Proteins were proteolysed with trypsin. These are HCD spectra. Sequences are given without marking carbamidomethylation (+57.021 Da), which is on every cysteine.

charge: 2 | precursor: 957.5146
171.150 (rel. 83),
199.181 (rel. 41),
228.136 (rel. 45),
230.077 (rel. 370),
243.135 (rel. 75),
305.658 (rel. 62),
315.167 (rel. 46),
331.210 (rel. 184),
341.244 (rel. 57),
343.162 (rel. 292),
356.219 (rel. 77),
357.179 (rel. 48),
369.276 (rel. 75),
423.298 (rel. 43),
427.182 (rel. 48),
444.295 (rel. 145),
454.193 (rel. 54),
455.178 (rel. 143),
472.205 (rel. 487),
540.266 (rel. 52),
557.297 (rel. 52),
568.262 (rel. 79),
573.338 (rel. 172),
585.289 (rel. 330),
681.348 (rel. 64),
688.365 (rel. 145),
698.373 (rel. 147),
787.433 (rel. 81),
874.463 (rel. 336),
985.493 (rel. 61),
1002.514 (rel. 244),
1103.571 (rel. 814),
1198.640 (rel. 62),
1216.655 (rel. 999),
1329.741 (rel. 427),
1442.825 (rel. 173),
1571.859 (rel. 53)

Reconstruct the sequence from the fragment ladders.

Precursor m/z 957.5146 at 2+ works out to 1913.015 Da neutral mass.

Series: y; read from: C-terminus; start: water plus a proton (19.018):
y ion 331.210: +312.192 = tentatively R + R
y ion 444.295: +113.085 = L/I
y ion 573.338: +129.043 = E
y ion 688.365: +115.027 = D
y ion 787.433: +99.068 = V
y ion 874.463: +87.030 = S
y ion 1002.514: +128.051 = Q
y ion 1103.571: +101.057 = T
y ion 1216.655: +113.084 = L/I
y ion 1329.741: +113.086 = L/I
y ion 1442.825: +113.084 = L/I
y ion 1571.859: +129.034 = E
Remainder from the last y ion to MH+: 342.16 = perhaps R + W (order unknown)

b ladder from the N-terminus, baseline proton = 1.007:
b2 230.077: +229.070 = perhaps D + N (order unknown)
b3 343.162: +113.085 = L/I
b4 472.205: +129.043 = E
b5 585.289: +113.084 = L/I
b6 698.373: +113.084 = L/I

These singly charged ions give only part of the sequence: <229.070>LELLLTQSVDEL<312.192>. I and L are not distinguished.

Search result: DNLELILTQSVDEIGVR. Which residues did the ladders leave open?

- DN: calculated 229.070, observed 229.070
- GVR: calculated 312.191, observed 312.192
Whole peptide: calculated 1913.011 Da, measured 1913.015.

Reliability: high
Ion assignments:
228.136 internal NL
230.077 b2
243.135 internal LE
315.167 a3
331.210 y3
343.162 b3
356.219 internal LEL
357.179 internal NLE
444.295 y4
454.193 b4-18
455.178 b4-17
472.205 b4
557.297 a5
568.262 b5-17
573.338 y5
585.289 b5
681.348 b6-17
688.365 y6
698.373 b6
787.433 y7
874.463 y8
985.493 y9-17
1002.514 y9
1103.571 y10
1198.640 y11-18
1216.655 y11
1329.741 y12
1442.825 y13
1571.859 y14